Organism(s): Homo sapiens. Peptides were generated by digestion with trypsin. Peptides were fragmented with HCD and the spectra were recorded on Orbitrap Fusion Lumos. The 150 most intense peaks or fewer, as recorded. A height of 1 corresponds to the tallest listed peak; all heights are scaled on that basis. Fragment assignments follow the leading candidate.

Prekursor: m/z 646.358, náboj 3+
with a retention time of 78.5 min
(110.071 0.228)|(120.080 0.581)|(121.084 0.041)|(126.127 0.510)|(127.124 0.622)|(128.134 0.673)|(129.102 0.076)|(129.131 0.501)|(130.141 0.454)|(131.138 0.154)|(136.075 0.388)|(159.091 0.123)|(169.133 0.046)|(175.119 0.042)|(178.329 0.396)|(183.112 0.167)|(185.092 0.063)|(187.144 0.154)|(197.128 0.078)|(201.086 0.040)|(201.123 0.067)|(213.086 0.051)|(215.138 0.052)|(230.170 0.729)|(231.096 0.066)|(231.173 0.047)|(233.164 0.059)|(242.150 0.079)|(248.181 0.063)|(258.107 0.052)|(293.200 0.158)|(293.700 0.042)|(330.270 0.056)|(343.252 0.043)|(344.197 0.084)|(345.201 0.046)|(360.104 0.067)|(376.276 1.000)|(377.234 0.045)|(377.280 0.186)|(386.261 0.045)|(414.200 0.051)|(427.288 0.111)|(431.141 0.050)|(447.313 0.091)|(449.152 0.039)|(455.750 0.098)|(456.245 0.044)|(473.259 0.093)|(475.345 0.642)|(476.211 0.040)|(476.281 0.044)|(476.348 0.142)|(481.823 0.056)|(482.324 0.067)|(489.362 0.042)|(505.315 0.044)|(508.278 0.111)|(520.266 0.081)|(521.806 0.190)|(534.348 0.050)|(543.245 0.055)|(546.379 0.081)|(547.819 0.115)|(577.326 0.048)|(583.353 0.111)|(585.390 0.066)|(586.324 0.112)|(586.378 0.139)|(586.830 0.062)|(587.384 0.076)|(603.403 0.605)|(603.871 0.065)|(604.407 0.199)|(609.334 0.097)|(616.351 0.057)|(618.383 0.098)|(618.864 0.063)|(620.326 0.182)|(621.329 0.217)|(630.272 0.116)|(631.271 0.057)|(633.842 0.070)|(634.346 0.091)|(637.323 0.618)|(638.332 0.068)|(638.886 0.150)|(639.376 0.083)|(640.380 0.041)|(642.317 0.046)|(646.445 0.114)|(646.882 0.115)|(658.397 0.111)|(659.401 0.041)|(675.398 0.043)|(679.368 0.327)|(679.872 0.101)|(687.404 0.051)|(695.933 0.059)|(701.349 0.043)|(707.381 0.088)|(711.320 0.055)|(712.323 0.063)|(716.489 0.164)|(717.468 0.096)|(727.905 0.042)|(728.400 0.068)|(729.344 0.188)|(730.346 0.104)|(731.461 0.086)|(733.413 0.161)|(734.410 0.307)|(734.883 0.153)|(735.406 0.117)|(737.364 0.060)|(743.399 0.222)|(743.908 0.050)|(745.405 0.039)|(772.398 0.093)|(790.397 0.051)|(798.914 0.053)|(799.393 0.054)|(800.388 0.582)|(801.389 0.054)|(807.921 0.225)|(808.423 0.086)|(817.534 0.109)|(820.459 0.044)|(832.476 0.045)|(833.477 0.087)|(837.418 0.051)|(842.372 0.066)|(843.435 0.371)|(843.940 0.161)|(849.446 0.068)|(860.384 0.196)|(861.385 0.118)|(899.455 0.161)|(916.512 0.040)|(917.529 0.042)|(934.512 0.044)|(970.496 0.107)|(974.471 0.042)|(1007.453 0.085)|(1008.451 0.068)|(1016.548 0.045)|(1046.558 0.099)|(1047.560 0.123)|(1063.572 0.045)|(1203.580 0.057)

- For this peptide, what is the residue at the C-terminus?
  Lysine [K].

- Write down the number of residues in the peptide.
  15 residues long.

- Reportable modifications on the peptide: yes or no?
  Yes, it bears a TMT 6/10/11-plex tag on K15.

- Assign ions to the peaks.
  [(376.276, "y1"), (475.345, "y2"), (603.403, "y3"), (716.489, "y4"), (817.534, "y5"), (185.092, "b2"), (630.272, "b6"), (729.344, "b7"), (860.384, "b8"), (1007.453, "b9"), (585.390, "y3-H2O"), (586.378, "y3-NH3"), (916.512, "y14-H2O^2+"), (842.372, "b8-H2O"), (1203.580, "b11-H2O"), (701.349, "a7"), (414.200, "internal PTSQ"), (543.245, "internal PTSQE"), (120.080, "immonium F"), (230.170, "tag ion"), (126.127, "tag reporter"), (127.124, "tag reporter"), (128.134, "tag reporter"), (129.131, "tag reporter"), (130.141, "tag reporter"), (131.138, "tag reporter"), (121.084, "immonium F M+1"), (231.173, "tag ion M+1"), (377.280, "y1 M+1"), (476.348, "y2 M+1"), (587.384, "y3-NH3 M+1"), (604.407, "y3 M+1"), (631.271, "b6 M+1"), (730.346, "b7 M+1"), (861.385, "b8 M+1"), (1008.451, "b9 M+1")]

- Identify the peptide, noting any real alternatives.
  SPTSQEVMFLTIQVK[+229.1629]
Confidence in the match: high